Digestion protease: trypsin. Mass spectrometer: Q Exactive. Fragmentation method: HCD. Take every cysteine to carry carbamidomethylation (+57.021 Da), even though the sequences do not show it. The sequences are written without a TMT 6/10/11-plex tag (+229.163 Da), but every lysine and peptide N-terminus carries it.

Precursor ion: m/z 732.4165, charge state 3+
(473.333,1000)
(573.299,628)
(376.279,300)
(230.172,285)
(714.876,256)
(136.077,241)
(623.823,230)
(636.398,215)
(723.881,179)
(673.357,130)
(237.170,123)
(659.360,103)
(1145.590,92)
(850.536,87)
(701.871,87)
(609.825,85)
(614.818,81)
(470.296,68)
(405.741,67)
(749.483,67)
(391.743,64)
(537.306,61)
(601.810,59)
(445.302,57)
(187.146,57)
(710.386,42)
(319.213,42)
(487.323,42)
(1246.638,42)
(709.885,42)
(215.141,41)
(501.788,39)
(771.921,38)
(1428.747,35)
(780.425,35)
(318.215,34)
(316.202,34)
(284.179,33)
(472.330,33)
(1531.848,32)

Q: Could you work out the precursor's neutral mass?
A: Applying (m/z − 1.00728) × 3 yields 2194.228 Da.

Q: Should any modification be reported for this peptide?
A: No, none.

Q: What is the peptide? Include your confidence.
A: TRPPEGYDTVTLYPK 99%

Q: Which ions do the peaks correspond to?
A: 376.279 [y1] | 473.333 [y2] | 237.170 [y2++] | 636.398 [y3] | 749.483 [y4] | 850.536 [y5] | 487.323 [b2] | 405.741 [b5++] | 1145.590 [b8] | 573.299 [b8++] | 1246.638 [b9] | 623.823 [b9++] | 673.357 [b10++] | 723.881 [b11++] | 780.425 [b12++] | 470.296 [b2-NH3] | 284.179 [b3-NH3++] | 614.818 [b9-H2O++] | 1428.747 [b11-H2O] | 714.876 [b11-H2O++] | 187.146 [internal-TL-CO] | 215.141 [internal-TL] | 136.077 [imm Y] | 230.172 [whole tag]